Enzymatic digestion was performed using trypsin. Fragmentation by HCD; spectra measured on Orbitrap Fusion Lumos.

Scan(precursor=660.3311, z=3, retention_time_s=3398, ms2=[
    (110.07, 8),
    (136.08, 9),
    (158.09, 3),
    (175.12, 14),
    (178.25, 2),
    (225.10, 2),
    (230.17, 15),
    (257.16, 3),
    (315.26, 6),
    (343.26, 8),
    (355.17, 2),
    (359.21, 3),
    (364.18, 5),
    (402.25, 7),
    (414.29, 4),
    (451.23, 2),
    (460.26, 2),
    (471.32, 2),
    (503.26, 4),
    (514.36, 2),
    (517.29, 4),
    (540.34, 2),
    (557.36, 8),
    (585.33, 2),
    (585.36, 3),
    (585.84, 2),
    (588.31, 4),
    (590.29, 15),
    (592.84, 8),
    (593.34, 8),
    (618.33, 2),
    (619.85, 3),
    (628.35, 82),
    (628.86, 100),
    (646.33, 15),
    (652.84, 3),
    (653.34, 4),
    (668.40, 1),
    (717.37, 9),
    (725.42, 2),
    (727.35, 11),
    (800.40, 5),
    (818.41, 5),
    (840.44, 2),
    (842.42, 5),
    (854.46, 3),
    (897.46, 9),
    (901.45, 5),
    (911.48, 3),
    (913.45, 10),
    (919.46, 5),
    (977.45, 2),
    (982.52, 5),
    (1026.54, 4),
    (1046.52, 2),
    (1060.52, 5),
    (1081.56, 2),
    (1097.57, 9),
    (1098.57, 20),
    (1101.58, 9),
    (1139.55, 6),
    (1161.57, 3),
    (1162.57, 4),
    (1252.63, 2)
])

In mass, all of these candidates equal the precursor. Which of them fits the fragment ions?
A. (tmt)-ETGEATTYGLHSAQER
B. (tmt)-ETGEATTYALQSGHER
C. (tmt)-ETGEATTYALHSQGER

A; (tmt)-ETGEATTYGLHSAQER. b and y ions matched in the spectrum: 18 for A, 11 for B and 11 for C.

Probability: 99%
Peak identities:
590.29	y5+
230.17	cleaved tag
646.33	b4+
175.12	y1+
727.35	y6+
136.08	Y immonium
717.37	b5+
897.46	y8+
110.07	H immonium
1139.55	b9+
818.41	b6+
364.18	y6++
919.46	b7+
901.45	b7-H2O+
800.40	b6-H2O+
1060.52	y9+
1162.57	y10+ isotope
503.26	y4+
517.29	b3+
1161.57	y10+
158.09	y1-NH3+
359.21	b1+
618.33	a4+
460.26	b2+
355.17	y6-H2O++
840.44	y7+
1252.63	b10+